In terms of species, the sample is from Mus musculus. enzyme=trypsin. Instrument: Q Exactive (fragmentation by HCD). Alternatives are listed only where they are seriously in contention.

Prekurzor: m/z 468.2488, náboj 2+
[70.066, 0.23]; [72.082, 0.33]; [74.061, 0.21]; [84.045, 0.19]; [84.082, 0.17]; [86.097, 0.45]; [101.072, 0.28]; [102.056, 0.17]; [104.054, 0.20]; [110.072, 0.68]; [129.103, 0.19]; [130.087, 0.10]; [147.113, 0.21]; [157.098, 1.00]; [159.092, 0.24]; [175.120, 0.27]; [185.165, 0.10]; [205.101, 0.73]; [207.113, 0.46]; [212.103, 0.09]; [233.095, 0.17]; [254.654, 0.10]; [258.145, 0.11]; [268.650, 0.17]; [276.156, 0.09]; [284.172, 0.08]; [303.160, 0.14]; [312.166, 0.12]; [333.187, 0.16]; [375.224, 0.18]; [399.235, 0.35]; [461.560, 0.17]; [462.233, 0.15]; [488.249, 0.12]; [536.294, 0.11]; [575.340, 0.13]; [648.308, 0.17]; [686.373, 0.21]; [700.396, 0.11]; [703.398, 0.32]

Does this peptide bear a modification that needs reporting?
Negative.

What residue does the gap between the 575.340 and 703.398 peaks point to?
The distance between the peaks is 128.058, which fits the residue mass of glutamine (Q), 128.059.

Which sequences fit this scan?
TMQTVVEK (high, 99%)

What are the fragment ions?
y1 (147.11) | y2 (276.16) | y3 (375.22) | y5 (575.34) | y6 (703.40) | b2 (233.10) | y1-18 (129.10) | y1-17 (130.09) | y2-18 (258.15) | y6-17 (686.37) | a1 (74.06) | a2 (205.10) | V immonium (72.08) | E-18 immonium (84.05) | K-17 immonium (84.08) | Q immonium (101.07) | E immonium (102.06) | M immonium (104.05)

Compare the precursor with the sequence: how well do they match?
Expected m/z 468.2470; deviation +3.9 ppm.